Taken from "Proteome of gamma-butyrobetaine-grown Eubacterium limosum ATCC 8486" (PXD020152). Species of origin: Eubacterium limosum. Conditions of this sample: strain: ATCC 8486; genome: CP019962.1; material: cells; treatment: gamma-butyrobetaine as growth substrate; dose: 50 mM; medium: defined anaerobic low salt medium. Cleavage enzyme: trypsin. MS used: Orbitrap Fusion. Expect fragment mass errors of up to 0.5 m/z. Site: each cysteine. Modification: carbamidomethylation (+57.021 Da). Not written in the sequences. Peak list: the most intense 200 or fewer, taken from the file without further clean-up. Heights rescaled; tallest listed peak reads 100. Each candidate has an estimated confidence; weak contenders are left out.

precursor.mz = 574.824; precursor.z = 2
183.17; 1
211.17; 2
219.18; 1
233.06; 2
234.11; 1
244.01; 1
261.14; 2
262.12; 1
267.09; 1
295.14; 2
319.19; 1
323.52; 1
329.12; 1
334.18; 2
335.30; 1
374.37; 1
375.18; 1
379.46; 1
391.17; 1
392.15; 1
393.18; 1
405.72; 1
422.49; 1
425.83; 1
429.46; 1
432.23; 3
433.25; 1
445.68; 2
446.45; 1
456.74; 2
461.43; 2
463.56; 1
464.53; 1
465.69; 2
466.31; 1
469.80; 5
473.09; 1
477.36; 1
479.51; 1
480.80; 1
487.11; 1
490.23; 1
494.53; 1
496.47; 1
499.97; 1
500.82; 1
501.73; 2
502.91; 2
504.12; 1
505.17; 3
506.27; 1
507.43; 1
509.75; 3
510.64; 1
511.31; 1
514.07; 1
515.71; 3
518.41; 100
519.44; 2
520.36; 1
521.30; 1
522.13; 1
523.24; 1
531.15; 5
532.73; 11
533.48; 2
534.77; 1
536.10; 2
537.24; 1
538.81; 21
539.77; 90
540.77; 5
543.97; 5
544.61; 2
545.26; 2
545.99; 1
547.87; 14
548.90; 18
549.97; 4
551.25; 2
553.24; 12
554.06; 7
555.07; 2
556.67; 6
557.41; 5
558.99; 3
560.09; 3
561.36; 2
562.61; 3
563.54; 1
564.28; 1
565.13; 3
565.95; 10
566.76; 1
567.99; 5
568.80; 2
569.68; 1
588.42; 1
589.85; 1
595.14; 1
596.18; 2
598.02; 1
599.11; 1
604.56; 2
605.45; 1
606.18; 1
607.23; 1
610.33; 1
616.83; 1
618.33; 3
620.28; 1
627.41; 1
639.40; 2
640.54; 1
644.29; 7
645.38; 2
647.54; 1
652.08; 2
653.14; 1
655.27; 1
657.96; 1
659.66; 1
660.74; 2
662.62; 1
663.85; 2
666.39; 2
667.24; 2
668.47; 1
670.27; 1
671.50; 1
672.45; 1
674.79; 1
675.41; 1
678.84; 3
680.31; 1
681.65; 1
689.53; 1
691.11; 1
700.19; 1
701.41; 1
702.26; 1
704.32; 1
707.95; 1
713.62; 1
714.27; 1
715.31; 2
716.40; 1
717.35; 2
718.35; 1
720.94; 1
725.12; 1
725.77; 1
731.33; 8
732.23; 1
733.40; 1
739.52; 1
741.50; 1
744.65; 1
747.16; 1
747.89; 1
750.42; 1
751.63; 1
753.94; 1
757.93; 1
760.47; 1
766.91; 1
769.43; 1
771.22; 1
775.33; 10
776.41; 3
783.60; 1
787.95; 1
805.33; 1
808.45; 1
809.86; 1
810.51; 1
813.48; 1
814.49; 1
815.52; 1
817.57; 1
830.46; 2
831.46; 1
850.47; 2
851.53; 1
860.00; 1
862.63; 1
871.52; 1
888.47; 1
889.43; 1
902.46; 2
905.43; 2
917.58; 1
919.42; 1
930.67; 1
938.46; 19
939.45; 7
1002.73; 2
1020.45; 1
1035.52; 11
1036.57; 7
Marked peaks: 432.23 y(4), 531.15 y(5) +V, 644.29 y(6) +L, 775.33 y(7) +M, 938.46 y(8) +Y, 469.80 y(8)²⁺, 1035.52 y(9) +P, 518.41 y(9)²⁺, 211.17 b(2) +IP, 505.17 b(4) +YM, 618.33 b(5) +L, 717.35 b(6) +V, 565.95 precursor-H2O²⁺, 506.27 b(4)+i, 645.38 y(6)+i, 718.35 b(6)+i, 776.41 y(7)+i, 939.45 y(8)+i, 1036.57 y(9)+i
Matches: {"IPYMLVIGDK": "confident, 99%"}
PTMs: none | Elemental formula: C54H89N11O14S | Theoretical neutral mass: 1147.6311 Da | Neutral mass: 1147.633 Da | Residues whose order the peaks leave open: I7-K10